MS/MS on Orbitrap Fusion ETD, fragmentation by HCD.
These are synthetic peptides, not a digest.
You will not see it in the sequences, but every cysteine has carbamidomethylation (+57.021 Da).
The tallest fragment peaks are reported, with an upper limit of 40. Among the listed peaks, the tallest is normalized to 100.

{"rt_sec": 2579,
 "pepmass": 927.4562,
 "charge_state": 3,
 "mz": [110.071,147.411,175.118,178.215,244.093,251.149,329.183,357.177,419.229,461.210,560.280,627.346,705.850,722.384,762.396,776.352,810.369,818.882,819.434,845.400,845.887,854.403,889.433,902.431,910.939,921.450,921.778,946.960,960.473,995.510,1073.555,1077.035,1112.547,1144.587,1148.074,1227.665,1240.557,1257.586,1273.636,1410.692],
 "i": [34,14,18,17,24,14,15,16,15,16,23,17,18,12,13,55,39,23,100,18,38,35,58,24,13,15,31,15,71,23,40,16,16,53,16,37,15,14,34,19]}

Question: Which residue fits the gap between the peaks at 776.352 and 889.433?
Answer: That is a gap of 113.081, so it matches leucine or isoleucine (L/I) (residue mass 113.084).

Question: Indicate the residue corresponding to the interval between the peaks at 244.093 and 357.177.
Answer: The separation is 113.084, consistent with leucine or isoleucine (L/I) at residue mass 113.084.

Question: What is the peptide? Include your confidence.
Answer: {"QDLEAAYHITDIHEALALSEVGNDR": "almost certain"}

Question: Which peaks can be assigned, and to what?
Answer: imm. H 110.071 | y_1 175.118 | b_2 244.093 | internal HI 251.149 | a_3 329.183 | b_3 357.177 | y_4 461.210 | y_5 560.280 | y_13^2 705.850 | y_14^2 762.396 | y_7 776.352 | b_14-17^2 810.369 | b_14^2 818.882 | b_15-18^2 845.400 | b_15-17^2 845.887 | b_15^2 854.403 | y_8 889.433 | b_16-17^2 902.431 | b_16^2 910.939 | precursor-18^3 921.450 | precursor-17^3 921.778 | y_9 960.473 | y_18^2 995.510 | y_10 1073.555 | y_19^2 1077.035 | y_20^2 1112.547 | y_11 1144.587 | y_21^2 1148.074 | b_11-17 1240.557 | b_11 1257.586 | y_12 1273.636 | y_13 1410.692

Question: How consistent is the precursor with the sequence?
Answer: The theoretical value, m/z 927.4544, yields a relative error of +2.0 ppm.

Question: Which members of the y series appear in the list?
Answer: y1, y4, y5, y7, y8, y9, y10, y11, y12, y13, y14, y18, y19, y20 and y21.

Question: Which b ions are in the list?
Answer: b2, b3, b11, b14, b15 and b16.